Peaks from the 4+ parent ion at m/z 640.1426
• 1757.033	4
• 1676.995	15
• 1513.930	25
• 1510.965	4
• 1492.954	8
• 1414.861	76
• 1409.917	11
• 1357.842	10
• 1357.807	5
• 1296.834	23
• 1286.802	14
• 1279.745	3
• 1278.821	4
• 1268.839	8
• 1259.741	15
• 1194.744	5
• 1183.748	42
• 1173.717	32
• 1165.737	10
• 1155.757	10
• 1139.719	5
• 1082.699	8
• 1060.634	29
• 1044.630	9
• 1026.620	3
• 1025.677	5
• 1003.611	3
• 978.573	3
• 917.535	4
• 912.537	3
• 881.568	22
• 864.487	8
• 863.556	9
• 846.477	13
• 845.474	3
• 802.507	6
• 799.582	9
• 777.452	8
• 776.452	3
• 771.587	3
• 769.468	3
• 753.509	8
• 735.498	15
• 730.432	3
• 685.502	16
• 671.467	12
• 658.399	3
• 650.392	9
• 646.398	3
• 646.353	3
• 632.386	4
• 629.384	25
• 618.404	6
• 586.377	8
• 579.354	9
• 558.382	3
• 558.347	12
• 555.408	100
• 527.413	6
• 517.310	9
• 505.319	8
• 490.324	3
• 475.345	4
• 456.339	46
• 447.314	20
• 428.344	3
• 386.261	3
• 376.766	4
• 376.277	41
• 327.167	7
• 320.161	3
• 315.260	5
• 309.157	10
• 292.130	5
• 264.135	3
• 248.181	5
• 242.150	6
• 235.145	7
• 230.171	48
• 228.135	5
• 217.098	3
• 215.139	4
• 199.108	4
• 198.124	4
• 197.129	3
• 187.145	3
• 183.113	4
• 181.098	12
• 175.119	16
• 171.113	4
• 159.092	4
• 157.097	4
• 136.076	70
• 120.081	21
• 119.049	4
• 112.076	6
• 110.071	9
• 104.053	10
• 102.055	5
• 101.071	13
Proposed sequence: (tmt)-LLVPTQYVGAIIGK(tmt)EGATIR (secure, 99%)
PTMs: a TMT 6/10/11-plex tag on the N-terminus and a TMT 6/10/11-plex tag on K14 | Molecular formula: C112[13C]8H203N27[15N]2O31 | Calculated monoisotopic mass: 2556.5409 Da | Precursor error: +0.2 ppm | Bond coverage: 14 of 19 | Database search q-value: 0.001 | Protein: Insulin-like growth factor 2 mRNA-binding protein 1 (IGF2BP1, Q9NZI8) | Protein positions: 200-219 | Measured neutral mass: 2556.541 Da | Order not shown by the fragments: L1-L2, P4-T5, G16-I19
Fragment ions:
m/z 175.119: y1
m/z 517.310: y5
m/z 646.353: y6
m/z 1003.611: y7
m/z 1060.634: y8
m/z 1173.717: y9
m/z 1286.802: y10
m/z 1357.842: y11
m/z 1414.861: y12
m/z 1513.930: y13
m/z 505.319: y13+++
m/z 1676.995: y14
m/z 456.339: b2
m/z 555.408: b3
m/z 753.509: b5
m/z 881.568: b6
m/z 1044.630: b7
m/z 735.498: b5-H2O
m/z 863.556: b6-H2O
m/z 1026.620: b7-H2O
m/z 315.260: a1
m/z 428.344: a2
m/z 527.413: a3
m/z 157.097: internal VG
m/z 171.113: internal IG
m/z 181.098: internal PT-H2O
m/z 187.145: internal TI-CO
m/z 197.129: internal VP
m/z 199.108: internal PT
m/z 215.139: internal TI
m/z 228.135: internal VGA
m/z 242.150: internal GAI
m/z 264.135: internal QY-CO
m/z 292.130: internal QY
m/z 309.157: internal PTQ-H2O
m/z 320.161: internal YVG
m/z 327.167: internal PTQ
m/z 101.071: imm. Q
m/z 102.055: imm. E
m/z 136.076: imm. Y
m/z 230.171: whole tag

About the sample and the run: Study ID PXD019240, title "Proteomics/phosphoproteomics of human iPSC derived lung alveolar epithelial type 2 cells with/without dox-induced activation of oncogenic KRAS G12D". Sample from Homo sapiens. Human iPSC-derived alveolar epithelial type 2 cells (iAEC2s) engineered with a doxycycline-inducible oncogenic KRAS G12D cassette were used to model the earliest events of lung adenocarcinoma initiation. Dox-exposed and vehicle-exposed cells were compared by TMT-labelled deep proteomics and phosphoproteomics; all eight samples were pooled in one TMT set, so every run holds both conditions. Recorded for this sample: strain: iPSC line with NKX2-1 GFP and SFTPC tdTomato reporters; material: iPSC-derived alveolar epithelial type 2 cells; genotype: doxycycline-inducible KRAS G12D in AAVS1; extract: whole proteome; tmt mix: doxycycline vs vehicle. The proteins had been digested by trypsin. Measurements were performed with Q Exactive HF-X as the instrument. These are deconvoluted peaks, so an ion of higher charge, the precursor included, can appear at its 1+ m/z.